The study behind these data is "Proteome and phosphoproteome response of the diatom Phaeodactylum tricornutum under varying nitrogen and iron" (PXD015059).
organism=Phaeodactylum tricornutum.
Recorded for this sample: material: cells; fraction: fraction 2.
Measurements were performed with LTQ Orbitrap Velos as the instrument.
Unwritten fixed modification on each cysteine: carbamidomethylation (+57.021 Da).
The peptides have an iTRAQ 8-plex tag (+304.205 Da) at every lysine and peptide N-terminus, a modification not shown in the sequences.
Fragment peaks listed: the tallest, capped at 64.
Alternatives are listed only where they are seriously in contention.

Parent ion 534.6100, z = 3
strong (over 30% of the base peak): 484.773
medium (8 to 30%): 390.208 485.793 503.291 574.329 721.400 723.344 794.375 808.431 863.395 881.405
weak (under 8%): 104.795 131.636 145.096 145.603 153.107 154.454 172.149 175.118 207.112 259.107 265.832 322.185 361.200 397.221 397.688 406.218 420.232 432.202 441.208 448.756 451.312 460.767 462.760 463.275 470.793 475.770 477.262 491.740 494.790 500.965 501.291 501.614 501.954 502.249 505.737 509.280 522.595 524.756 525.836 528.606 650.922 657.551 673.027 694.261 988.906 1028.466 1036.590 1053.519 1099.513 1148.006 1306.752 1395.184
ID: STDDASFALSQR
Match probability: 0.90
Next best: none
PTMs: only the fixed ones
Precursor mass error: +5.1 ppm
Backbone bonds with an ion: 7 of 11
Measured neutral mass: 1600.808 Da
Residues the ladder does not order: S1-D4, S10-Q11
Fragment matches: 175.12 (y1) | 361.20 (y6²⁺) | 390.21 (y3) | 503.29 (y4) | 528.61 (parent-H2O³⁺) | 574.33 (y5) | 721.40 (y6) | 723.34 (b4) | 794.38 (b5) | 808.43 (y7) | 863.40 (b6-H2O) | 881.41 (b6) | 1028.47 (b7) | 1099.51 (b8)